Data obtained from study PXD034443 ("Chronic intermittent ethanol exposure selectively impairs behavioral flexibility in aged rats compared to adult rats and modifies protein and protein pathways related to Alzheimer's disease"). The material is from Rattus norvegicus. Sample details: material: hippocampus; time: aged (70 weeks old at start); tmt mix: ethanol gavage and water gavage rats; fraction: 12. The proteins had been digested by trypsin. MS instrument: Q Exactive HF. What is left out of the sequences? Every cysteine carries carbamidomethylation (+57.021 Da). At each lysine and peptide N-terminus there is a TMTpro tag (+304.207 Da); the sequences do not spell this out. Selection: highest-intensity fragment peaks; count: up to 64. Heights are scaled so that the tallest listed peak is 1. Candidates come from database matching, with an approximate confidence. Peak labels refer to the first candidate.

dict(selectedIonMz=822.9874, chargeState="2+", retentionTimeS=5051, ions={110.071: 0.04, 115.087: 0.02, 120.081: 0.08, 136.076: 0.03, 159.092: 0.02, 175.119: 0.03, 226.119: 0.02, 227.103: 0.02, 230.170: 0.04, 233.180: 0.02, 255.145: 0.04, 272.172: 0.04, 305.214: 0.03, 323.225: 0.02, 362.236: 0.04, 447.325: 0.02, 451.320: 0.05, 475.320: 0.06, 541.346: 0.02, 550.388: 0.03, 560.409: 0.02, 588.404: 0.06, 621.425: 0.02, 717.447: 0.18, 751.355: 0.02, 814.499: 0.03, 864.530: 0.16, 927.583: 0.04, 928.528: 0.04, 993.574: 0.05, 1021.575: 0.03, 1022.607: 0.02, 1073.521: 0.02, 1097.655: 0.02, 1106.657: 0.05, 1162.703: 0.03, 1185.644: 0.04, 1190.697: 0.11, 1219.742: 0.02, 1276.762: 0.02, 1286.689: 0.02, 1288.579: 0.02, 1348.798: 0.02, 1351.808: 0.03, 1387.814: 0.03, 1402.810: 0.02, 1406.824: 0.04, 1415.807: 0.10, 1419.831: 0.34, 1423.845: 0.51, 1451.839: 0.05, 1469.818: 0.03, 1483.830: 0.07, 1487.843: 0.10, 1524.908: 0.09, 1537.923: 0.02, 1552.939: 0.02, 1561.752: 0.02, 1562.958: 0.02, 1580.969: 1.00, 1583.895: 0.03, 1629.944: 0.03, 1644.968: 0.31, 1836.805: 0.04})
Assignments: 175.119: y1 +R; 272.172: y2 +P; 928.528: y8; 362.236: b1 +G; 475.320: b2 +L; 588.404: b3 +I; 717.447: b4 +E; 814.499: b5 +P; 927.583: b6 +I; 255.145: y2-NH3; 864.530: y8-CH4SO; 993.574: y9-CH4SO; 1106.657: y10-CH4SO; 1219.742: y11-CH4SO; 1097.655: b8-CH4SO; 447.325: a2; 560.409: a3; 1644.968: precursor; 305.214: whole tag
Proposed peptides: {"GLIEPISM[Oxidation]IVPR": "90%"}
Mods: oxidation on M8
Molecular formula: C68[13C]7H130N16[15N]2O20S
Calculated monoisotopic mass: 1643.9605 Da
Explained intensity: 27%
Cleavages seen: 8 of 11
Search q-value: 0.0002
Source protein: Coronin (Coro2b, F1LMV9)
Protein positions: 348-359
Measured neutral mass: 1643.960 Da